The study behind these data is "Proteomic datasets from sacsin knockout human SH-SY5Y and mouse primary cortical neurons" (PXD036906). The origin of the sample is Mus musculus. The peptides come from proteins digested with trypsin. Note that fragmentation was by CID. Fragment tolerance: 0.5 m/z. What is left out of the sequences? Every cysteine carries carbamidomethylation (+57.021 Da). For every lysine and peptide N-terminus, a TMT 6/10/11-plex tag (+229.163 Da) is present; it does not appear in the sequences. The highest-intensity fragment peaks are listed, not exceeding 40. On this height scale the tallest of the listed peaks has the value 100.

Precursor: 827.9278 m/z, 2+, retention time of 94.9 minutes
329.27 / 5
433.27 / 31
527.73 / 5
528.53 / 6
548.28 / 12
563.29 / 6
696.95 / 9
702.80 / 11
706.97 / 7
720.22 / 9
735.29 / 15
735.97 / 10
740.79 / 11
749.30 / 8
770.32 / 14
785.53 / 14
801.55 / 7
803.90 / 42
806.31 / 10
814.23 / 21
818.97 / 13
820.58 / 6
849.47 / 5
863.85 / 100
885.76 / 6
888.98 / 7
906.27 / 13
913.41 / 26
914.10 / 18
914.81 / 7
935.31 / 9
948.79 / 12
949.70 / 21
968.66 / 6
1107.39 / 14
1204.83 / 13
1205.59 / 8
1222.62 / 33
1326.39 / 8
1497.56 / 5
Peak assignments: 433.27 [y2], 548.28 [y3], 720.22 [y5], 849.47 [y6], 906.27 [y7], 1326.39 [y10], 329.27 [b1], 563.29 [b3], 749.30 [b4], 806.31 [b5], 935.31 [b6], 1107.39 [b8], 1222.62 [b9], 818.97 [parent-H2O++]
Putative peptide: VFSWGEGDDGK (prob. 0.99)
Monoisotopic mass: 1653.8404 Da
Observed mass: 1653.841 Da
Stretches of unproven order: F2-S3, G7-D8, G10-K11